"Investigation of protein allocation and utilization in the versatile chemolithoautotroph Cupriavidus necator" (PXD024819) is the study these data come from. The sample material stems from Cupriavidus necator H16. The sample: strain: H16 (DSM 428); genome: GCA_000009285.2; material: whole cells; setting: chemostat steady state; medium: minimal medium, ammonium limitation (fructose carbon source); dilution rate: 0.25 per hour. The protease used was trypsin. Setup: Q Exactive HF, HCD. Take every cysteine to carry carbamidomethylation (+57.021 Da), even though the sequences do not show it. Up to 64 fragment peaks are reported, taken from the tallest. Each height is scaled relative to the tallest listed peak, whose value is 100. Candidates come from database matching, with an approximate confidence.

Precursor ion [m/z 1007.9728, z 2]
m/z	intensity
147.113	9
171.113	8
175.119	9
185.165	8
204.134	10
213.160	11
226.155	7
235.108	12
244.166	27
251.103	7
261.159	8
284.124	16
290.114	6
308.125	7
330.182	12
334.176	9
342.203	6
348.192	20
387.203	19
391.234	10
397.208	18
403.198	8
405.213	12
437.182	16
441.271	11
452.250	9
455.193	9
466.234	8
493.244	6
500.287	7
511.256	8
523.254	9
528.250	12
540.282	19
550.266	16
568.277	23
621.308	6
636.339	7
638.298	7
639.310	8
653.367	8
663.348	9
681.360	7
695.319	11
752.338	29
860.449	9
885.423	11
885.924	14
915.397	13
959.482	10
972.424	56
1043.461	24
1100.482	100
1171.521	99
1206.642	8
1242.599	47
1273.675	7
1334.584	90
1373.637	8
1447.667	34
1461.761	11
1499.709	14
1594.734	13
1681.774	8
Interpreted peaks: y1 +K 147.113, y2 +P 244.166, y3 +F 391.234, y5 +SC 638.298, y6 +G 695.319, y7 +G 752.338, y8 +Y 915.397, y9 +G 972.424, y10 +A 1043.461, y11 +G 1100.482, y12 +A 1171.521, y13 +Y 1334.584, y14 +L 1447.667, y15 +F 1594.734, y16 +S 1681.774, b2 +IG 171.113, b3 +Y 334.176, b5 +SF 568.277, b6 +L 681.360, y2-H2O 226.155, b4-H2O 403.198, b5-H2O 550.266, b6-H2O 663.348, a5 540.282, a6 653.367, internal SF 235.108, internal YS 251.103, internal FL 261.159, internal GYS-H2O 290.114, internal GYS 308.125, internal SFL-H2O 330.182, internal SFL 348.192, internal LYAG 405.213, internal GYSF 455.193, internal YSFL 511.256
Top hit: IGYSFLYAGAGYGGSCFPK
Estimated probability: 99%
Share of listed intensity explained: 69%
Backbone bonds with an ion: 16 of 18
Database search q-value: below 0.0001
From protein: UDP-glucose 6-dehydrogenase (ugd, Q0KDH2)
Position in protein: 256-274
Protein's organism: Cupriavidus necator
Precursor neutral mass: 2013.931 Da
Order taken from the database: I1-G2, S15-C16